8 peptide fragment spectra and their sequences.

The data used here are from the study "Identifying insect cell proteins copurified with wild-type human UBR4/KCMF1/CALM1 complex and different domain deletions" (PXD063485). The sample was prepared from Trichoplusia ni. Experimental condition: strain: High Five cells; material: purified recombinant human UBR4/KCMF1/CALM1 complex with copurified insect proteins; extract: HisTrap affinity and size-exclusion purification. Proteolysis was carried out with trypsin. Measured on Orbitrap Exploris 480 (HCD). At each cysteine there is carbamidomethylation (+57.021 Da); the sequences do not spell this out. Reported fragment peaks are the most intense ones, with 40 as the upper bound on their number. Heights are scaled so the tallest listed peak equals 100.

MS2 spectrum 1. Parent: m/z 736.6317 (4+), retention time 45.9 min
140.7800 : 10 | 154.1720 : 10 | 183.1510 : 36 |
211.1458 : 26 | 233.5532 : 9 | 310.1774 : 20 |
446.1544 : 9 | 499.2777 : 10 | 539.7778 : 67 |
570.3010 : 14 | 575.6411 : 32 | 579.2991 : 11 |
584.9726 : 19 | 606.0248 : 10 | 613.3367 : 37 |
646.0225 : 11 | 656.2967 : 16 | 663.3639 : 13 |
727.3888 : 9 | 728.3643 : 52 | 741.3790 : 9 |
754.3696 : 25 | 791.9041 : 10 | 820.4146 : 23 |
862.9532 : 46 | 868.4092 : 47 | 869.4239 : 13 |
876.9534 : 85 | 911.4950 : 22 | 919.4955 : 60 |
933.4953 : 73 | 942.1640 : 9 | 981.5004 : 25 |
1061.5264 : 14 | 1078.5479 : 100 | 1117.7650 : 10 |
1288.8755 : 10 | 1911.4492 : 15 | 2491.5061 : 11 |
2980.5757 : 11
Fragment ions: 183.1510 (internal-LP-CO) | 211.1458 (internal-LP) | 310.1774 (y2) | 446.1544 (internal-NTDD) | 539.7778 (y9++) | 584.9726 (b15+++) | 613.3367 (b5) | 656.2967 (internal-PLNTDD) | 727.3888 (b12++) | 728.3643 (b6) | 754.3696 (y6) | 791.9041 (b13++) | 820.4146 (b14++) | 868.4092 (y7) | 876.9534 (b15++) | 933.4953 (b16++) | 981.5004 (y8) | 1061.5264 (y9-NH3) | 1078.5479 (y9)
Putative IDs:
#1 LRDLDDSRPKQEEGLLPLNTDDIYK	0.90
Molecular formula: C127H207N35O45
Intensity explained: 67%
Measured neutral mass: 2942.498 Da

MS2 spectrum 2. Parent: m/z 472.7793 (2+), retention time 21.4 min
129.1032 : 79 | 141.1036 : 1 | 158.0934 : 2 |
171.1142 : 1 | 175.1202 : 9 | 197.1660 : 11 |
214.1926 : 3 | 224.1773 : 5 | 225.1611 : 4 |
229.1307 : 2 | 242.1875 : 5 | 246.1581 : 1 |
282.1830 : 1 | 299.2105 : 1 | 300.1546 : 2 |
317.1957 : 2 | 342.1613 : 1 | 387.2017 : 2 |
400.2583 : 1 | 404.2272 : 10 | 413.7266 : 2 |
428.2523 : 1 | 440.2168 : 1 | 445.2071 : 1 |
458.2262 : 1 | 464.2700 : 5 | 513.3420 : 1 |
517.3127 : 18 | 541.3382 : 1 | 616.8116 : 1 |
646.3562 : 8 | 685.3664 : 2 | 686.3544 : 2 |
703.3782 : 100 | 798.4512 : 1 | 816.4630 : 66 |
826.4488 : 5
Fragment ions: 158.0934 (y1-NH3) | 171.1142 (internal-LG) | 175.1202 (y1) | 214.1926 (a2) | 224.1773 (b2-H2O) | 225.1611 (b2-NH3) | 229.1307 (y2-NH3) | 242.1875 (b2) | 246.1581 (y2) | 282.1830 (b3-NH3) | 299.2105 (b3) | 317.1957 (y3) | 387.2017 (y4-NH3) | 400.2583 (a4) | 404.2272 (y4) | 428.2523 (b4) | 464.2700 (parent-NH3++) | 513.3420 (a5) | 517.3127 (y5) | 541.3382 (b5) | 646.3562 (y6) | 685.3664 (y7-H2O) | 686.3544 (y7-NH3) | 703.3782 (y7) | 798.4512 (y8-H2O) | 816.4630 (y8)
Putative IDs:
#1 KLGEISAAR	0.99
Molecular formula: C40H73N13O13
Intensity explained: 71%
Measured neutral mass: 943.544 Da

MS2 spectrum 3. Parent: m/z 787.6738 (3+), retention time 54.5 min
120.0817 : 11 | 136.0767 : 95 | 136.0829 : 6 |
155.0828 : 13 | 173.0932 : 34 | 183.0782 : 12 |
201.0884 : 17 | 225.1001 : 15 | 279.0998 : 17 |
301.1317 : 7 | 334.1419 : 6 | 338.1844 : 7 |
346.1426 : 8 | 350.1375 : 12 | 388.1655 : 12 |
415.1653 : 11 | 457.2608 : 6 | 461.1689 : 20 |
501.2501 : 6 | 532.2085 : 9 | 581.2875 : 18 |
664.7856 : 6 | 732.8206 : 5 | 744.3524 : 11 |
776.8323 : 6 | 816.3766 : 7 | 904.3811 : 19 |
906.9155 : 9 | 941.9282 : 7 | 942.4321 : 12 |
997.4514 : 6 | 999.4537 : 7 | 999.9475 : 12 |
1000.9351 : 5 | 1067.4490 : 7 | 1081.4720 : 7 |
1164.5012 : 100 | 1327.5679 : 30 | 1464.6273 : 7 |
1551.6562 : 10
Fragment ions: 120.0817 (F immonium) | 136.0767 (Y immonium) | 173.0932 (a2) | 183.0782 (b2-H2O) | 201.0884 (b2) | 225.1001 (internal-SH) | 279.0998 (internal-YD) | 301.1317 (internal-HY) | 334.1419 (internal-DAF) | 338.1844 (internal-LSH) | 346.1426 (b3-H2O) | 350.1375 (internal-AYD) | 388.1655 (internal-SHY) | 461.1689 (b4-H2O) | 501.2501 (internal-LSHY) | 532.2085 (b5-H2O) | 581.2875 (y4) | 732.8206 (y10++) | 744.3524 (y5) | 904.3811 (y6) | 941.9282 (y14++) | 942.4321 (y14++ 13C) | 1067.4490 (y7) | 1164.5012 (y8) | 1327.5679 (y9) | 1464.6273 (y10) | 1551.6562 (y11)
Putative IDs:
#1 EAYDAFLSHYPYCYGYWR	0.99
Molecular formula: C113H141N25O30S
Intensity explained: 84%
Measured neutral mass: 2360.000 Da

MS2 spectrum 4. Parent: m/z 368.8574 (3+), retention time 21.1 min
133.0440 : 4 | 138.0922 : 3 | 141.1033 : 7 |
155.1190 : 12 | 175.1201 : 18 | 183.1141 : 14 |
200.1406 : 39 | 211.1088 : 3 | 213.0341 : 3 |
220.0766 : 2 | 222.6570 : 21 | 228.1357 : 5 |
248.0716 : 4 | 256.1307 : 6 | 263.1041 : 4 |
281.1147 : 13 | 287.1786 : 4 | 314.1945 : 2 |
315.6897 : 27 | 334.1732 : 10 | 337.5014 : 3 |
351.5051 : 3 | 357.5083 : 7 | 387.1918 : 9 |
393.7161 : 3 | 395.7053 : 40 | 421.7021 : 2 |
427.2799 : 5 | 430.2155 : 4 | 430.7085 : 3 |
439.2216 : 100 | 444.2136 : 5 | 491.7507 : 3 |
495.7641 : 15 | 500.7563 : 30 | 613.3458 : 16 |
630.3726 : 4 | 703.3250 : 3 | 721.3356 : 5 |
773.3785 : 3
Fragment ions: 133.0440 (C(cam) immonium) | 175.1201 (y1) | 200.1406 (a2) | 211.1088 (b2-NH3) | 220.0766 (internal-SC-CO) | 222.6570 (y3++) | 228.1357 (b2) | 248.0716 (internal-SC) | 287.1786 (y4++) | 314.1945 (y2-NH3) | 315.6897 (y5++) | 387.1918 (y6-NH3++) | 395.7053 (y6++) | 427.2799 (y3-NH3) | 430.2155 (y7-H2O++) | 430.7085 (y7-NH3++) | 439.2216 (y7++) | 495.7641 (y8++) | 613.3458 (y5-NH3) | 630.3726 (y5) | 773.3785 (y6-NH3)
Putative IDs:
#1 NLSCGELRR	0.99
Molecular formula: C43H77N17O15S
Intensity explained: 71%
Measured neutral mass: 1103.550 Da

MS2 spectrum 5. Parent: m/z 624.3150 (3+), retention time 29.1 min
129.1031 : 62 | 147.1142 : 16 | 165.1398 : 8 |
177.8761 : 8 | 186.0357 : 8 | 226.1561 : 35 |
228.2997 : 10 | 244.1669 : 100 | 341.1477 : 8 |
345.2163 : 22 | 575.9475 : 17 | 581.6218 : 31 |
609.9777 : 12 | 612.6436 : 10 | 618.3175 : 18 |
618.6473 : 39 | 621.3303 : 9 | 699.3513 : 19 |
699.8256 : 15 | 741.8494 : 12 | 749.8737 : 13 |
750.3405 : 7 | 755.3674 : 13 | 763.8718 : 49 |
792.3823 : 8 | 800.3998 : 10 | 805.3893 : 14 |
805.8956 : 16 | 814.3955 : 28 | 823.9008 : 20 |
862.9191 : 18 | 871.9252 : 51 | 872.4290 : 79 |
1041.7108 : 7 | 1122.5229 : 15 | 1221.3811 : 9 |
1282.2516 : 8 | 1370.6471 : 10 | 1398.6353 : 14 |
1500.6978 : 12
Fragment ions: 129.1031 (y1-H2O) | 147.1142 (y1) | 226.1561 (b2) | 244.1669 (y2) | 341.1477 (internal-PQD) | 345.2163 (y3) | 581.6218 (y15+++) | 618.3175 (parent-H2O+++) | 618.6473 (parent-NH3+++) | 621.3303 (y5) | 699.3513 (b12++) | 755.3674 (b13-NH3++) | 763.8718 (b13++) | 805.3893 (b14-H2O++) | 805.8956 (b14-H2O++ 13C) | 814.3955 (b14++) | 862.9191 (b15++) | 871.9252 (y15++) | 872.4290 (y15++ 13C) | 1500.6978 (y13-NH3)
Putative IDs:
#1 KPQDNLRPEGDFETPK	0.90
Molecular formula: C81H127N23O28
Intensity explained: 74%
Measured neutral mass: 1869.923 Da

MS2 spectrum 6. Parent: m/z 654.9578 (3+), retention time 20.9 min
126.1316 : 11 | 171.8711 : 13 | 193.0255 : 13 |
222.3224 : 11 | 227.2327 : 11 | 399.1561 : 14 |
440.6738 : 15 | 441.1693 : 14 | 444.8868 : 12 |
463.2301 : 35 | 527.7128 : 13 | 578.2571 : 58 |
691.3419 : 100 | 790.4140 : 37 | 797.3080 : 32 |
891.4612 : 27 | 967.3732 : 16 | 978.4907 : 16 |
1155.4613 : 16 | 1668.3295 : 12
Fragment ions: 399.1561 (b9++) | 440.6738 (b10-H2O++) | 441.1693 (b10-NH3++) | 463.2301 (y4) | 527.7128 (b12-H2O++) | 578.2571 (y5) | 691.3419 (y6) | 790.4140 (y7) | 797.3080 (b9) | 891.4612 (y8) | 967.3732 (b11-H2O) | 978.4907 (y9) | 1155.4613 (b13-H2O)
Putative IDs:
#1 AMHGGGGNDTSSTVIDNSSR	0.90
Molecular formula: C75H123N27O33S
Intensity explained: 83%
Measured neutral mass: 1961.852 Da

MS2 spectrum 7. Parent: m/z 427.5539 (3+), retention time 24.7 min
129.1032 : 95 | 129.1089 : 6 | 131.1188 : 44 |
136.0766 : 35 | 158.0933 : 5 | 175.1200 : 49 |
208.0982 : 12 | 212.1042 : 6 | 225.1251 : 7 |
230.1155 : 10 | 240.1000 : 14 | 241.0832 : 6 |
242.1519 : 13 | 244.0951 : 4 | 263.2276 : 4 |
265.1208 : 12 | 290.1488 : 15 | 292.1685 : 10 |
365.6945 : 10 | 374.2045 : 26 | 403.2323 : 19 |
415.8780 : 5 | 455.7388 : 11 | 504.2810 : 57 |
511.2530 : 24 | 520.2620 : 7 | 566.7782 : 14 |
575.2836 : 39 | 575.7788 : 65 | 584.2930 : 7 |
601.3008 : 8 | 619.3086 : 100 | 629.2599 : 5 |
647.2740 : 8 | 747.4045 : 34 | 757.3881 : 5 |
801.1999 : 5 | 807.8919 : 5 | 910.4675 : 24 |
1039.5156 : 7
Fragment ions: 136.0766 (Y immonium) | 158.0933 (y1-NH3) | 175.1200 (y1) | 225.1251 (b2-NH3) | 242.1519 (b2) | 290.1488 (y2) | 292.1685 (internal-YK) | 365.6945 (y6-NH3++) | 374.2045 (y6++) | 403.2323 (y3) | 455.7388 (y7++) | 504.2810 (y4) | 511.2530 (y8-H2O++) | 520.2620 (y8++) | 575.2836 (y9-H2O++) | 575.7788 (y9-NH3++) | 584.2930 (y9++) | 601.3008 (y5-H2O) | 619.3086 (y5) | 747.4045 (y6) | 910.4675 (y7) | 1039.5156 (y8)
Putative IDs:
#1 LQEYKDTLDR	0.99
Molecular formula: C55H89N15O20
Intensity explained: 69%
Measured neutral mass: 1279.640 Da

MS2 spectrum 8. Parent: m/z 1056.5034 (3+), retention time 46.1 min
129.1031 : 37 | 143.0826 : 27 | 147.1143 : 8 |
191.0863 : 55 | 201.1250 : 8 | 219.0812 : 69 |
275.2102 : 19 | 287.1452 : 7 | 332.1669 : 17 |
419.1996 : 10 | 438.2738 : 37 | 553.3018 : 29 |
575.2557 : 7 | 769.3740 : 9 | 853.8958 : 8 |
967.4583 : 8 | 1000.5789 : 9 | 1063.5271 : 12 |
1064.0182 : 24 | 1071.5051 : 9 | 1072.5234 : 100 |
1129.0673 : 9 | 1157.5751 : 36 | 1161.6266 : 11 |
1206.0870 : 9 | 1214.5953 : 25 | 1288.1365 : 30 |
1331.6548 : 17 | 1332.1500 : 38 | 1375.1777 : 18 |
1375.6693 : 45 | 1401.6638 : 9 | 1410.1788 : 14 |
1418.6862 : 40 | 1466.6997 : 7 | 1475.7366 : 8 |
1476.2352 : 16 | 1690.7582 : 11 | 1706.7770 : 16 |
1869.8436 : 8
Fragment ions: 129.1031 (y1-H2O) | 147.1143 (y1) | 191.0863 (a2) | 201.1250 (internal-IS) | 219.0812 (b2) | 275.2102 (y2) | 332.1669 (b3) | 419.1996 (b4) | 438.2738 (y3) | 553.3018 (y4) | 575.2557 (b6-H2O) | 769.3740 (y6) | 967.4583 (y18++) | 1063.5271 (y20-H2O++) | 1064.0182 (y20-NH3++) | 1071.5051 (y10) | 1072.5234 (y20++) | 1129.0673 (y21++) | 1157.5751 (y22++) | 1206.0870 (y23-NH3++) | 1214.5953 (y23++) | 1288.1365 (y24++) | 1331.6548 (y25++) | 1332.1500 (y25++ 13C) | 1375.1777 (y26++) | 1375.6693 (y26++ 13C) | 1410.1788 (y27-NH3++) | 1418.6862 (y27++) | 1466.6997 (y28-NH3++) | 1690.7582 (y16)
Putative IDs:
#1 SMISSSFNGLPLSRPNYGSTGSSATDDYKK	0.99
Molecular formula: C135H211N37O49S
Intensity explained: 86%
Measured neutral mass: 3166.488 Da